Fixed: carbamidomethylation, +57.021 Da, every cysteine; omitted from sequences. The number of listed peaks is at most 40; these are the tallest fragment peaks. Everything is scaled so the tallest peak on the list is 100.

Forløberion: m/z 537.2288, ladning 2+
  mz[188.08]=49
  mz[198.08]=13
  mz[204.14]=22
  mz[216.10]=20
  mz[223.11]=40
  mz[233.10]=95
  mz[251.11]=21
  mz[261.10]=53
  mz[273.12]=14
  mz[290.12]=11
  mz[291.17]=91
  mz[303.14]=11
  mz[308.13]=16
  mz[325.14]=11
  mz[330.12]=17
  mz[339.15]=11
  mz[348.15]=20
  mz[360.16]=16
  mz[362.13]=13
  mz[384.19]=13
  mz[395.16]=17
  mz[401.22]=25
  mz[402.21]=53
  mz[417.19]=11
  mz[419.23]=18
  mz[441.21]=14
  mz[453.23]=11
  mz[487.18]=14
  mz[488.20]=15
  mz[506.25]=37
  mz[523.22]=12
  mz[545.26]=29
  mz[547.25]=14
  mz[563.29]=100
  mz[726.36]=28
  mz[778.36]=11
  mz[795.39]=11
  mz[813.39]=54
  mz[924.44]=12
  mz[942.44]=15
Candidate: MESYGSQSGK - 0.99
PTMs: none
Calculated monoisotopic mass: 1072.4495 Da
Error: -6.0 ppm
Source protein: Peptidyl-prolyl cis-trans isomerase (LOC115581389, A0A671TNN9)
Taxon: Sparus aurata
Residues whose order the peaks leave open: G9-K10
Marked peaks:
y6	563.29
a2	233.10
y3	291.17
y8	813.39
y4-NH3	402.21
b2	261.10
y5	506.25
y6-H2O	545.26
y7	726.36
y4-H2O	401.22
y2	204.14
b3	348.15
y4	419.23
b3-H2O	330.12
y9	942.44
y3-H2O or y6-H2O^2	273.12
y9-H2O	924.44
y8-H2O	795.39

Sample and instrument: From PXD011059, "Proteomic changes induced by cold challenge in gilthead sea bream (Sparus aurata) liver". Origin (species): Sparus aurata. Conditions of this sample: material: liver (pool of three fish); time: t0 (start, 18 °C); medium: experimental feed formulation; setting: recirculating aquaculture system tanks; extract: urea/thiourea/CHAPS protein extract, filter-aided tryptic digest. The digesting enzyme was trypsin. Acquisition was done on Q-Tof Ultima. The fragment scans are low resolution (about ±0.5 m/z).